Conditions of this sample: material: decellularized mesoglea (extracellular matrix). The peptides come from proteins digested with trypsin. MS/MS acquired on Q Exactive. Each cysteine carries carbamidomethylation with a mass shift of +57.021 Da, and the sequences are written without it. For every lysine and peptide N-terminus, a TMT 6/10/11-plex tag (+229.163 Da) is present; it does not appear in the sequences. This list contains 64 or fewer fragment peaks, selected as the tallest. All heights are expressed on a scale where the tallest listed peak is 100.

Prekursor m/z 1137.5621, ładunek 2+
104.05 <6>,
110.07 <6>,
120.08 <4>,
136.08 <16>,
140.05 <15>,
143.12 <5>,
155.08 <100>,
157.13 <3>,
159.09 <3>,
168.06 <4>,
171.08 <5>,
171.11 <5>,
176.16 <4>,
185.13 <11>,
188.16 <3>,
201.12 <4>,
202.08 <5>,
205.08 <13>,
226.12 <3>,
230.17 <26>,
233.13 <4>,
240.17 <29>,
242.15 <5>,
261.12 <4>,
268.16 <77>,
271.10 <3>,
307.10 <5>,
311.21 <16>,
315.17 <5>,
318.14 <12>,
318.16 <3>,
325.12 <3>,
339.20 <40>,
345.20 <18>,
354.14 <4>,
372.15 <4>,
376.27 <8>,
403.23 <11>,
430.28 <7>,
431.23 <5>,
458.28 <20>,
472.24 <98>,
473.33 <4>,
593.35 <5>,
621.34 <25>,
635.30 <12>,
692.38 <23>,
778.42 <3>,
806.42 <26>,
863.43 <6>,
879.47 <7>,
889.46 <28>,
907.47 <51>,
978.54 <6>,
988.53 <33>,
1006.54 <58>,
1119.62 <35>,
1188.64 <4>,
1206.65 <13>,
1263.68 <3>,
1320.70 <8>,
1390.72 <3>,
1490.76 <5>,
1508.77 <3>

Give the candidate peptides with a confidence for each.
- DLYANTVLSGGSTMYPGIAD	0.99

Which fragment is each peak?
ion	m/z
imm(M)	104.05
imm(Y)	136.08
internal-GI-CO	143.12
internal-PG	155.08
internal-IA-CO	157.13
internal-GI	171.11
internal-IA	185.13
internal-TV	201.12
internal-SGG	202.08
y2	205.08
intact tag	230.17
internal-YP-CO	233.13
internal-GIA	242.15
internal-YP	261.12
internal-PGI	268.16
internal-NTV	315.17
internal-YPG	318.14
y3	318.16
internal-PGIA	339.20
b1	345.20
a2	430.28
internal-YPGI	431.23
b2	458.28
y5	472.24
a3	593.35
b3	621.34
y6	635.30
b4	692.38
a5	778.42
b5	806.42
a6	879.47
b6-H2O	889.46
b6	907.47
a7	978.54
b7-H2O	988.53
b7	1006.54
b8	1119.62
b9-H2O	1188.64
b9	1206.65
b10	1263.68
b11	1320.70
b13-H2O	1490.76
b13	1508.77

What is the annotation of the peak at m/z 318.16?
The peak at m/z 318.16 comes from y3, that is, the last 3 residues (IAD), charge 1+.

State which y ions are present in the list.
y2, y3, y5 and y6.

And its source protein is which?
Uncharacterized protein (NEMVEDRAFT_v1g188243, A7SCN8), residues 293 to 312; it is shared, with other genes numbering 3.

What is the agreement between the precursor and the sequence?
The error is +0.3 ppm relative to the theoretical m/z of 1137.5617.